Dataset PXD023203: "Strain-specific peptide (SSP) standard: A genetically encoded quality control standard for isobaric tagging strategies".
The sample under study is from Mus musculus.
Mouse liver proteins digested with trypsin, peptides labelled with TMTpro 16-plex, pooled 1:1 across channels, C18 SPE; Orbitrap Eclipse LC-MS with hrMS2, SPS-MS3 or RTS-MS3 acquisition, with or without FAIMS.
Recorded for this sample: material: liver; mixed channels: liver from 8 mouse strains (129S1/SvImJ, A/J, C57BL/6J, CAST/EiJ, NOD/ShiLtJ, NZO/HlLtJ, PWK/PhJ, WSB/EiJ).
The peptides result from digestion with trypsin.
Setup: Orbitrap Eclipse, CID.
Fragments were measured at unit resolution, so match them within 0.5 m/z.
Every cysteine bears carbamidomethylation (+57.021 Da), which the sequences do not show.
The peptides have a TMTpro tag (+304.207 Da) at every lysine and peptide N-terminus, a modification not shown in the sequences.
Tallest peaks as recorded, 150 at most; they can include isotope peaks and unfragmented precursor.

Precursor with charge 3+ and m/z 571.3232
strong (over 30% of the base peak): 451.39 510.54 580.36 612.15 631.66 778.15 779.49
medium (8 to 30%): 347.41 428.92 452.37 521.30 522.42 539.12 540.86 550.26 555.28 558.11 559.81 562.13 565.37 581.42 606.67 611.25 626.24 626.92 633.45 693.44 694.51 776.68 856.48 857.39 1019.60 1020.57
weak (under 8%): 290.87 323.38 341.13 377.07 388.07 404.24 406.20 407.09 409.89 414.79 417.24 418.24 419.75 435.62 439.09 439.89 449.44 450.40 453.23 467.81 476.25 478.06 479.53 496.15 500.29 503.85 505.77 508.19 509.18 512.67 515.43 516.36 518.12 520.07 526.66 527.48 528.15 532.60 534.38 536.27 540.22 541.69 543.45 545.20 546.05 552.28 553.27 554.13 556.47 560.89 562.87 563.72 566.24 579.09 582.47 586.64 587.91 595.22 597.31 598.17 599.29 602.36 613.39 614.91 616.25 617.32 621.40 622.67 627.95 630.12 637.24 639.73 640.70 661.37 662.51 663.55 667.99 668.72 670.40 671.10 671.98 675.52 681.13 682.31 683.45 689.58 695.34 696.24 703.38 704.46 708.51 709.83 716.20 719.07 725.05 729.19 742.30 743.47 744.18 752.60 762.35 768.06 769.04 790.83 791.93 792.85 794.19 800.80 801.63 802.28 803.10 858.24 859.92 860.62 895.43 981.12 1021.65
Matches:
1. FSPGYYLEK, 0.99
Formula: C70[13C]14H124N12[15N]4O21; Calculated mass: 1710.9478 Da; Bonds covered: 3 of 8; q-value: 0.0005; Protein: UDP-glucuronosyltransferase (Ugt2b36, Q3UEP4); Protein positions: 175-183; Species: Mus musculus; Precursor neutral mass: 1710.948 Da
Interpreted peaks: 347.41 = b4++ or y3++, 428.92 = y4++ or b5++, 451.39 = y1, 510.54 = y5++ or b6++, 521.30 = b2-H2O, 522.42 = b2-H2O isotope, 539.12 = y6++, 565.37 = p-H2O+++, 580.36 = y2, 581.42 = y2 isotope, 631.66 = b8++, 693.44 = y3 or b4, 856.48 = b5 or y4, 1019.60 = y5 or b6